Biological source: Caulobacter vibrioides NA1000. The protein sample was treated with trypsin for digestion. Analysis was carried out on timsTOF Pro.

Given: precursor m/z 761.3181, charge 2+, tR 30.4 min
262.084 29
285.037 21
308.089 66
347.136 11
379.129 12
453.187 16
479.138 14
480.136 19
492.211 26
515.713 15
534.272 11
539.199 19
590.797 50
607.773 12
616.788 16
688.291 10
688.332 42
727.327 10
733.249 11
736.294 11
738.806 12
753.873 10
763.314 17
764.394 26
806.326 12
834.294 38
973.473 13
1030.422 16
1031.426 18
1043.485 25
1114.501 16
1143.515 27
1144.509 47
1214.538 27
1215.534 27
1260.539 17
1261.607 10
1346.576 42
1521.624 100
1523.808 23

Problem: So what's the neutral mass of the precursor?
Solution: A neutral mass of 1520.622 Da follows from (m/z − 1.00728) × 2.

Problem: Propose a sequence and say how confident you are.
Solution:
* TC[+57.0215]GC[+57.0215]AFHPVLAC[+57.0215]E, 99%

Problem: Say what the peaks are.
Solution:
- 308.09: y(2)
- 379.13: y(3)
- 492.21: y(4)
- 688.33: y(6)
- 1043.49: y(9)
- 1260.54: y(11)
- 262.08: b(2)
- 479.14: b(4)
- 834.29: b(7)
- 1030.42: b(9)
- 515.71: b(9)(2+)
- 1143.52: b(10)
- 1214.54: b(11)
- 607.77: b(11)(2+)
- 1521.62: p
- 1031.43: b(9) 13C
- 1215.53: b(11) 13C

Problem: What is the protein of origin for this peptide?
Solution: MarR-family transcriptional regulator (CCNA_00939, A0A0H3C601), residues 119 to 131.